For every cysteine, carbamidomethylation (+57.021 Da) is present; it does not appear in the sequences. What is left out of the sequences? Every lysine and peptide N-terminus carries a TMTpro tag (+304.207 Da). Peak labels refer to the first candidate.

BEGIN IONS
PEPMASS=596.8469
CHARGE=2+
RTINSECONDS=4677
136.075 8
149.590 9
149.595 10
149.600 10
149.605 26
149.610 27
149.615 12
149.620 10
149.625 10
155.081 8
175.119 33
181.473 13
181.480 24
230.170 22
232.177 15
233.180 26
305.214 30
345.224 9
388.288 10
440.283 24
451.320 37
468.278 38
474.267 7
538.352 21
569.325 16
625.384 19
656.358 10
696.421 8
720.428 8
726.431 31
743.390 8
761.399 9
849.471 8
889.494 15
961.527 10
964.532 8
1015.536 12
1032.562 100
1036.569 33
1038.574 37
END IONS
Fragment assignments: [(175.119, "y1"), (305.214, "whole tag"), (345.224, "y3"), (474.267, "y4")]
Putative IDs:
1. TALEEAVR | 0.90
Modified residues: only the fixed ones; Theoretical neutral mass: 1191.6784 Da; Error: +0.7 ppm; Explained intensity: 10%; Bonds covered: 3 of 7; Observed mass: 1191.679 Da

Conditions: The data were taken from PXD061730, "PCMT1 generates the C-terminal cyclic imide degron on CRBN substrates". The study's record names Homo sapiens and Mus musculus. The sample: run type: fraction series; material: hippocampus; tmt channels: wild type and Crbn knockout mice (4 each); fraction: 14. Proteins were digested with trypsin. Which instrument and fragmentation? Orbitrap Eclipse and HCD.